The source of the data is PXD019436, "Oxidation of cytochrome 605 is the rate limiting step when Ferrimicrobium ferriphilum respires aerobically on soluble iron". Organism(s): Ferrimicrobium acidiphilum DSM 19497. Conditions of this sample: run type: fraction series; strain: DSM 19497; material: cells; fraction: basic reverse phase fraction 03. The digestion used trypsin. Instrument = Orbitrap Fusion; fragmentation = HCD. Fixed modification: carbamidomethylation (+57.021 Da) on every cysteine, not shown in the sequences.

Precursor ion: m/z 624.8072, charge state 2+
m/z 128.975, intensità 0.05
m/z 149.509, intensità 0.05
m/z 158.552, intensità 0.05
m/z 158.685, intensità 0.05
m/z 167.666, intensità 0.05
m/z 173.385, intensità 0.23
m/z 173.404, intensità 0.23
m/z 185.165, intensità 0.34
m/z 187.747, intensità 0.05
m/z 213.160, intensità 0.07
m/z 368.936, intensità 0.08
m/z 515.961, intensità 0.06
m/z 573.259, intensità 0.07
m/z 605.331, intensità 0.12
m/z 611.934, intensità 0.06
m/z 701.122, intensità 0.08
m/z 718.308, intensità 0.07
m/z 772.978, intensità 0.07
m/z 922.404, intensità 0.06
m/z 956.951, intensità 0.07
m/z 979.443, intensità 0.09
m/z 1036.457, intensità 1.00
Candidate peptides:
#1 VIGGDSDTISER: 90%
Modifications: none; Formula: C50H85N15O22; Calculated monoisotopic mass: 1247.5994 Da; Precursor mass error: +0.4 ppm; Share of listed intensity explained: 56%; Cleavages seen: 4 of 11; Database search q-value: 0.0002; Protein: Proteasome subunit alpha 2 (prcA2, A0A0D8FY35); Position in protein: 153-164; Observed mass: 1247.600 Da; Residues whose order the peaks leave open: V1-I2, D5-D7, T8-R12
Assigned peaks: y5 = 605.331; y8 +DSD = 922.404; y9 +G = 979.443; y10 +G = 1036.457; b2 +VI = 213.160; a2 = 185.165